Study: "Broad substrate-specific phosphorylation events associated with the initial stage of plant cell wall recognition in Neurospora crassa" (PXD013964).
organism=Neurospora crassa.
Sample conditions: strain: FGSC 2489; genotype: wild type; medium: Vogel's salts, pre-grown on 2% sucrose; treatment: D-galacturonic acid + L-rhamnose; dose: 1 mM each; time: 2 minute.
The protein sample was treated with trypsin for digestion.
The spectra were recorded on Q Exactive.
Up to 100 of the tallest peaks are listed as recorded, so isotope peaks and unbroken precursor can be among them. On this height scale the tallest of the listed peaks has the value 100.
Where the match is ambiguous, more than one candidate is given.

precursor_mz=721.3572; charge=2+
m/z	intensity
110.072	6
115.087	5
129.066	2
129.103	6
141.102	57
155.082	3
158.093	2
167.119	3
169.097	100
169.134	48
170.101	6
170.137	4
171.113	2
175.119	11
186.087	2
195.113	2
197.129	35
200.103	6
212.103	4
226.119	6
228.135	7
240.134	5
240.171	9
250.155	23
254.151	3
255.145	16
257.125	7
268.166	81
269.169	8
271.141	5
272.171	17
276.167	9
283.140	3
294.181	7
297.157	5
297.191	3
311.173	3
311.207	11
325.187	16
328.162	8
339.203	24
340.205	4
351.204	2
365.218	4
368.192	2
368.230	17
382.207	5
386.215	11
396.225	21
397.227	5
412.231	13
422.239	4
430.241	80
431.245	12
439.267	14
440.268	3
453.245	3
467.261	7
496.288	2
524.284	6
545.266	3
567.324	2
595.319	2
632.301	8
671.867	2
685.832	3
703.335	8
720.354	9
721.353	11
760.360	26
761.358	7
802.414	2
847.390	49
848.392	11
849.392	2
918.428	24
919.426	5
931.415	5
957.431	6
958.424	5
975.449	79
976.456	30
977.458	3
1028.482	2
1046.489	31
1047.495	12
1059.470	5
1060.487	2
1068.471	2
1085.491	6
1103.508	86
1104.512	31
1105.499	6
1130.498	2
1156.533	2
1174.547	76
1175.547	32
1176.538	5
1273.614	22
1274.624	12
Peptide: APVAGAGASGASDGTPR
How sure: 99%
Other candidates: -
Precursor mass error: +2.9 ppm
Intensity explained: 89%
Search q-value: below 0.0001
Organism: Neurospora crassa
Order not fixed by the main ion series: G14-T15
Assigned peaks: 175.119 is y1, 272.171 is y2, 430.241 is y4, 545.266 is y5, 632.301 is y6, 703.335 is y7, 760.360 is y8, 847.390 is y9, 918.428 is y10, 975.449 is y11, 1046.489 is y12, 1103.508 is y13, 1174.547 is y14, 1273.614 is y15, 685.832 is y16++, 169.097 is b2, 268.166 is b3, 339.203 is b4, 396.225 is b5, 467.261 is b6, 524.284 is b7, 595.319 is b8, 158.093 is y1-NH3, 255.145 is y2-NH3, 412.231 is y4-H2O, 957.431 is y11-H2O, 1028.482 is y12-H2O, 1085.491 is y13-H2O, 1156.533 is y14-H2O, 250.155 is b3-H2O, 141.102 is a2, 240.171 is a3, 311.207 is a4, 368.230 is a5, 439.267 is a6, 496.288 is a7, 567.324 is a8, 721.353 is precursor++, 129.066 is internal AG, 169.134 is internal PV-CO, 171.113 is internal VA, 186.087 is internal GAG, 197.129 is internal PV, 200.103 is internal AGA, 228.135 is internal VAG, 257.125 is internal AGAG, 325.187 is internal PVAG, 453.245 is internal PVAGAG, 170.101 is b2 13C, 170.137 is internal PV-CO 13C, 269.169 is b3 13C, 340.205 is b4 13C, 397.227 is b5 13C, 431.245 is y4 13C, 440.268 is a6 13C, 761.358 is y8 13C, 848.392 is y9 13C, 849.392 is y9 13C2, 919.426 is y10 13C, 976.456 is y11 13C, 977.458 is y11 13C2, 1047.495 is y12 13C, 1104.512 is y13 13C, 1175.547 is y14 13C, 1274.624 is y15 13C